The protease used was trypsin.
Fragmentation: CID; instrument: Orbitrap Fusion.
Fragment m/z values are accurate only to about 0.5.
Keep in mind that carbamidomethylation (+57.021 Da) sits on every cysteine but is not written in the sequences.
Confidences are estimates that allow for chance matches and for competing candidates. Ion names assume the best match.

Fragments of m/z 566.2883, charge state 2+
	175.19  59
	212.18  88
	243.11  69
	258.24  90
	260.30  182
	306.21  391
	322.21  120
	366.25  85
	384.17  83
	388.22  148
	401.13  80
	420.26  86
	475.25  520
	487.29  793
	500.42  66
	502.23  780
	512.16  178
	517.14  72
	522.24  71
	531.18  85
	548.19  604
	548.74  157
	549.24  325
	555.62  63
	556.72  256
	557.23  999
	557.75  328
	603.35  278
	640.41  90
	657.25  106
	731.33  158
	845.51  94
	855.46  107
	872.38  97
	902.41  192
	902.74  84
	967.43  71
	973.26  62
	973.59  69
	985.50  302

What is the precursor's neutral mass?
The calculation (m/z − 1.00728) × 2 returns 1130.562 Da.

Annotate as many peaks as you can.
260.30: y2 +LK, 388.22: y3 +Q, 475.25: y4 +S, 603.35: y5 +Q, 731.33: y6 +Q, 366.25: y6++, 845.51: y7 +N, 902.41: y8 +G, 973.59: y9 +A, 487.29: y9++, 401.13: b5, 657.25: b7 +QQ, 872.38: b9 +SQ, 985.50: b10 +L, 243.11: y2-NH3, 212.18: b3-H2O, 384.17: b5-NH3, 512.16: b6-NH3, 967.43: b10-H2O, 557.23: prec-H2O++

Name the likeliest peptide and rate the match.
ASAGNQQSQLK
Reliability: 99%

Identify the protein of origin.
RRM domain-containing protein (AB1Y20_001594, A0AB34KE32), residues 103 to 113.

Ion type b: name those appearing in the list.
b5, b7, b9 and b10.

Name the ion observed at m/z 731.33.
mz=731.33; ion=y6; description=the last 6 residues (QQSQLK), charge 1+